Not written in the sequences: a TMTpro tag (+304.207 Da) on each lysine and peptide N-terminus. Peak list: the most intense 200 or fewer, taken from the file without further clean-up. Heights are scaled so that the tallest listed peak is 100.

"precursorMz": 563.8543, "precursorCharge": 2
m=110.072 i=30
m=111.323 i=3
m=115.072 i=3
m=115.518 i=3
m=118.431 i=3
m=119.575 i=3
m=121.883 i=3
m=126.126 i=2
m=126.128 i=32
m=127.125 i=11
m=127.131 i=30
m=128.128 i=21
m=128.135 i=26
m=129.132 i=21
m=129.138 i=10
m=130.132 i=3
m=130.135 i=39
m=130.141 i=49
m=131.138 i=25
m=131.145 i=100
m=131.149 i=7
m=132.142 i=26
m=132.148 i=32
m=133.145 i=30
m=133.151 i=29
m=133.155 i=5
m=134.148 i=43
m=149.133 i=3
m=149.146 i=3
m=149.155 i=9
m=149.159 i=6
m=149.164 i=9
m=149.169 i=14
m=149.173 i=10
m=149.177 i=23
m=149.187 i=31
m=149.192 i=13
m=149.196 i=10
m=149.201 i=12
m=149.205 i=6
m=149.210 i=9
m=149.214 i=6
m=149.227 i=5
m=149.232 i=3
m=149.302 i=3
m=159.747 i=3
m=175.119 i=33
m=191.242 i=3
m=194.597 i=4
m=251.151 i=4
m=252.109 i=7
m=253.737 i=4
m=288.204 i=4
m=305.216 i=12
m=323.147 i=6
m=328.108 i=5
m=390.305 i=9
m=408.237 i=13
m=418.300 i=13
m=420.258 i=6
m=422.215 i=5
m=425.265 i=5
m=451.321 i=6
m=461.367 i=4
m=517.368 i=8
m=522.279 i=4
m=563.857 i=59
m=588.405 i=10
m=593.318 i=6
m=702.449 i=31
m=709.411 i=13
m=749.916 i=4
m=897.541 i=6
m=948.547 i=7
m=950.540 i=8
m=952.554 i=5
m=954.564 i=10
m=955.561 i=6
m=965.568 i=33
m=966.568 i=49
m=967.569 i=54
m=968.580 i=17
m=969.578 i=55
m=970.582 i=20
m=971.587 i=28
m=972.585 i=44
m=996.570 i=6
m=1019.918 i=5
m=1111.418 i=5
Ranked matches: {"IVANHIR": 0.98}
Mods: only the fixed ones; Monoisotopic mass: 1125.6943 Da; Precursor mass error: -0.2 ppm; Backbone bonds with an ion: 6 of 6; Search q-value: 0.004; Protein: Dynamin-3 (Dnm3, Q8BZ98); Organism: Mus musculus; Order taken from the database: none
Annotation: 175.119 = y1, 288.204 = y2, 425.265 = y3, 709.411 = y6, 418.300 = b1, 517.368 = b2, 588.405 = b3, 702.449 = b4, 420.258 = b5²⁺, 408.237 = y3-NH3, 522.279 = y4-NH3, 593.318 = y5-NH3, 390.305 = a1, 563.857 = parent²⁺, 323.147 = internal ANH, 422.215 = internal VANH, 110.072 = Imm-H, 305.216 = intact tag, 126.126 = reporter ion, 126.128 = reporter ion, 127.125 = reporter ion, 127.131 = reporter ion, 128.128 = reporter ion, 128.135 = reporter ion, 129.132 = reporter ion, 129.138 = reporter ion, 130.132 = reporter ion, 130.135 = reporter ion, 130.141 = reporter ion, 131.138 = reporter ion, 131.145 = reporter ion, 131.149 = reporter ion, 132.142 = reporter ion, 132.148 = reporter ion, 133.145 = reporter ion, 133.151 = reporter ion, 133.155 = reporter ion, 134.148 = reporter ion

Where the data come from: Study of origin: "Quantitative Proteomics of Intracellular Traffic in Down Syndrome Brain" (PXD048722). The sample was prepared from Mus musculus. Experimental condition: strain: Ts65Dn x B6C3F1 offspring; material: cerebral cortex synaptic fraction; extract: Triton-insoluble synaptic fraction. Peptides were generated by digestion with trypsin. Instrument for these spectra: Orbitrap Fusion.